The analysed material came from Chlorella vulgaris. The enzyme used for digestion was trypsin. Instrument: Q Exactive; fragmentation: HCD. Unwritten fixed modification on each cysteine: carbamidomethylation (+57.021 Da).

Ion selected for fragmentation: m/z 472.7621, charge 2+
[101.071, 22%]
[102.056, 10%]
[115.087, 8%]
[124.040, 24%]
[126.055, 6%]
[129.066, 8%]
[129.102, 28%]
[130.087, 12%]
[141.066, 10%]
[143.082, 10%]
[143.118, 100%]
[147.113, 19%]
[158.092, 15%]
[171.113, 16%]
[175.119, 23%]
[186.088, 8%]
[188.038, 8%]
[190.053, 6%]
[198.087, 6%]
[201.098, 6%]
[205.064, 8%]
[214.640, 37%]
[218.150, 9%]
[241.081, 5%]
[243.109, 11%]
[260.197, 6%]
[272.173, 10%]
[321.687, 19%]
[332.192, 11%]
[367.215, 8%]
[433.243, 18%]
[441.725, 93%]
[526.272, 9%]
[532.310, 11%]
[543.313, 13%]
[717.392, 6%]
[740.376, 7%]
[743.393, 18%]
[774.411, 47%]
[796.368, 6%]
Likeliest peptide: GIGGGAVTNAK 0.99
Elemental formula: C39H69N13O14
Calculated monoisotopic mass: 943.5087 Da
Intensity explained: 42%
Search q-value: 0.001
Protein match: peptidylprolyl isomerase (D9Q98_005486, A0A9D4TM31)
Order taken from the database: G1-I2, G4-A6
Peak assignments:
  143.118 a2
  774.411 y9
  129.102 y1-H2O
  147.113 y1
  433.243 y4
  171.113 b2
  130.087 y1-NH3
  332.192 y3
  532.310 y5
  243.109 int(GGGA)
  218.150 y2
  186.088 int(GGA)
  717.392 y8